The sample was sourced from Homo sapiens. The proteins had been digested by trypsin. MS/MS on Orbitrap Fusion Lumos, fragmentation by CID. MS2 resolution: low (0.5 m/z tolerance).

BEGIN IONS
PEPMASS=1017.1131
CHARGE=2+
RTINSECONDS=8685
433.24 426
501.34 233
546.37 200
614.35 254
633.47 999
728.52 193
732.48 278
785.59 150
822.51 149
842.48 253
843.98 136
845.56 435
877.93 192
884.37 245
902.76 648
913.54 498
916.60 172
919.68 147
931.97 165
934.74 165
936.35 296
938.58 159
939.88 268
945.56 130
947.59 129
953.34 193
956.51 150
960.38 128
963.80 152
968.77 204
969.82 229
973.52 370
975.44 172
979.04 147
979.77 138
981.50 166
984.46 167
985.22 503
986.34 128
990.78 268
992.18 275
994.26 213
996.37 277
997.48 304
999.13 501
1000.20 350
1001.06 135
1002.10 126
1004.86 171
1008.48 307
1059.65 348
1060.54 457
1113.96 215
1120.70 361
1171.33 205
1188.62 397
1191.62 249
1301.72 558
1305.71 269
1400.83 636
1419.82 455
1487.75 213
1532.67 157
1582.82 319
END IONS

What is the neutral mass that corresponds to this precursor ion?
In daltons, 2032.212, from (m/z − 1.00728) × 2.

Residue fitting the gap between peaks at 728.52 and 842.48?
Delta = 113.96; match: asparagine (N) (residue mass 114.04).

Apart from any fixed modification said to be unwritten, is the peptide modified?
Yes, it has a TMT 6/10/11-plex tag on the N-terminus and a TMT 6/10/11-plex tag on K15.

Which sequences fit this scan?
#1 (tmt)-ASLINNAFQLVSIGK(tmt)	0.99

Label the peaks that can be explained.
433.24 = y2; 501.34 = b3; 546.37 = y3; 614.35 = b4; 633.47 = y4; 728.52 = b5; 732.48 = y5; 842.48 = b6; 845.56 = y6; 913.54 = b7; 973.52 = y7; 1008.48 = precursor-H2O++; 1060.54 = b8; 1120.70 = y8; 1188.62 = b9; 1191.62 = y9; 1301.72 = b10; 1305.71 = y10; 1400.83 = b11; 1419.82 = y11; 1487.75 = b12

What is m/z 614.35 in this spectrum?
m/z: 614.35 | Ion: b4 | Description: the first 4 residues (ASLI), charge 1+